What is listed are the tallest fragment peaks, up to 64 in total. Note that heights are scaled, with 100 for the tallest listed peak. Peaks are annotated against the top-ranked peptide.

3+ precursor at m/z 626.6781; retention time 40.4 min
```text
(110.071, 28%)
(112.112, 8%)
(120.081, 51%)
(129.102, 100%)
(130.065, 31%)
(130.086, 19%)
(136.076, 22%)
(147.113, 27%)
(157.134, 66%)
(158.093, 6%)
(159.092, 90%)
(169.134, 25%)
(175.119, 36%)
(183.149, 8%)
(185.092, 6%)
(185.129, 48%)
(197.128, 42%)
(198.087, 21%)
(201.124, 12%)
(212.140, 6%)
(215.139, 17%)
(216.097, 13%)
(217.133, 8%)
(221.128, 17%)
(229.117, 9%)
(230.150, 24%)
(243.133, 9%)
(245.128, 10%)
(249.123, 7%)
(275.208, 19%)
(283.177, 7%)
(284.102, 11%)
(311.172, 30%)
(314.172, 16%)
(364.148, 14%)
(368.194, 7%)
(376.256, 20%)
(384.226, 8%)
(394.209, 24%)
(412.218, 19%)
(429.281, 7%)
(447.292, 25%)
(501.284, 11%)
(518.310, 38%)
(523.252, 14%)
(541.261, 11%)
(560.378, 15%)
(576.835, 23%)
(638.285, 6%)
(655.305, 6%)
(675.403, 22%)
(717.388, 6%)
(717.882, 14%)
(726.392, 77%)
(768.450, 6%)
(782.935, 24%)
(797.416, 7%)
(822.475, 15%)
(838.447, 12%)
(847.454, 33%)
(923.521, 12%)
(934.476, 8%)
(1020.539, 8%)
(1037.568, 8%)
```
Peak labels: y1 +R = 175.119; y4 +PFV = 518.310; y6 +LH = 768.450; y9++ +REV = 576.835; y12++ +PSD = 726.392; y13++ +L = 782.935; y14++ +E = 847.454; b2 +AL = 185.129; b3 +E = 314.172; y1-NH3 = 158.093; y4-NH3 = 501.284; y12-H2O++ = 717.388; y12-NH3++ = 717.882; y14-H2O++ = 838.447; a2 = 157.134; Imm-H = 110.071; Imm-F = 120.081
Best candidate: ALELPSDREVLHPFVR
Confidence: fairly confident, 90%
Other candidates: none
Mods: none
Theoretical neutral mass: 1877.0159 Da
Precursor mass error: -1.8 ppm
Intensity explained: 37%
Bond coverage: 7 of 15

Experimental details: The sample: run type: standard. Fragmentation used: HCD. These are synthetic peptides, not a digest.